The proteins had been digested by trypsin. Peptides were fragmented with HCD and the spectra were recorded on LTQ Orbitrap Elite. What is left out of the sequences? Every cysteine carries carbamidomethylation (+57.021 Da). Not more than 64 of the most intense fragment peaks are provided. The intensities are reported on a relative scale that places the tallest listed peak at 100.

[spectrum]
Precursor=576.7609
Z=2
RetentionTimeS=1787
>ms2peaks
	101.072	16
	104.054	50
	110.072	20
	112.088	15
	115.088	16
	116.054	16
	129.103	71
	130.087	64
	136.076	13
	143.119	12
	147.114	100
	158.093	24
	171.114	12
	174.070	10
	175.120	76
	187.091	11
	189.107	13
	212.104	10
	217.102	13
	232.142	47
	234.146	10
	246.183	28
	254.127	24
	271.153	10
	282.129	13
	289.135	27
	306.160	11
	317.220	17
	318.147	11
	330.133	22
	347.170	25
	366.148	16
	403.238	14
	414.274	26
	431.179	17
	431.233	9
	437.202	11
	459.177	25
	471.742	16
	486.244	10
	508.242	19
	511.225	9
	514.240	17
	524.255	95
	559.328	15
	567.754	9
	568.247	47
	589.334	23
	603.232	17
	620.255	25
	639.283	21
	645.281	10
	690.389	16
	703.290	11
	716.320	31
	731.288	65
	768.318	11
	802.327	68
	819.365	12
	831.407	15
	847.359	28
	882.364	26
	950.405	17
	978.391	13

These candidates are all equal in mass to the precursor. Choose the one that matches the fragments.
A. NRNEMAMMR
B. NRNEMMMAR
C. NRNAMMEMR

Chosen: A (NRNEMAMMR). The counts of b and y ions that match are 13 for A, 9 for B and 7 for C.

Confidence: 0.99
Peak identities: 175.120 (y1), 306.160 (y2), 437.202 (y3), 508.242 (y4), 639.283 (y5), 768.318 (y6), 882.364 (y7), 271.153 (b2), 514.240 (b4), 645.281 (b5), 716.320 (b6), 847.359 (b7), 978.391 (b8), 158.093 (y1-NH3), 289.135 (y2-NH3), 511.225 (y8-NH3++), 254.127 (b2-NH3), 486.244 (a4), 819.365 (a7), 950.405 (a8), 567.754 (prec-H2O++), 568.247 (prec-NH3++), 104.054 (imm(M)), 112.088 (imm(R-NH3))